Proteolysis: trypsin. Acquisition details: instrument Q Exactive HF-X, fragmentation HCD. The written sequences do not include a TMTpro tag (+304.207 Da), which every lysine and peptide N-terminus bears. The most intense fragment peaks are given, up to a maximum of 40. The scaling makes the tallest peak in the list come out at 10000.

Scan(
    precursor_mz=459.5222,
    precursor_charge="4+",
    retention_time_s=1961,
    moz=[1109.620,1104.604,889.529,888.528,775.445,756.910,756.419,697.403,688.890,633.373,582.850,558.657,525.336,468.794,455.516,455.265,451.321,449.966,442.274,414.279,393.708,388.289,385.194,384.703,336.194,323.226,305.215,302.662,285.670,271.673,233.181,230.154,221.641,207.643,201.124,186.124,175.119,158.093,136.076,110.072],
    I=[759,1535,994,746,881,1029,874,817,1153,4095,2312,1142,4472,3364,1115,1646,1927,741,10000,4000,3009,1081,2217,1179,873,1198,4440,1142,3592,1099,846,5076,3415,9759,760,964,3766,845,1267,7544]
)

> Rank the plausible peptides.
HQTN(+0.98)ISELKR [99%]

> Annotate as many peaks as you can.
110.072 immonium H, 158.093 y1-NH3, 175.119 y1, 201.124 int(IS), 221.641 b1++, 285.670 b2++, 305.215 whole tag, 336.194 b3++, 384.703 b4-H2O++, 385.194 b4-NH3++, 393.708 b4++, 414.279 a1, 442.274 b1, 455.265 parent-NH3++++, 455.516 parent-NH3++++ M+1, 468.794 y5++, 525.336 y6++, 582.850 y7++, 633.373 y8++, 688.890 y9-NH3++, 697.403 y9++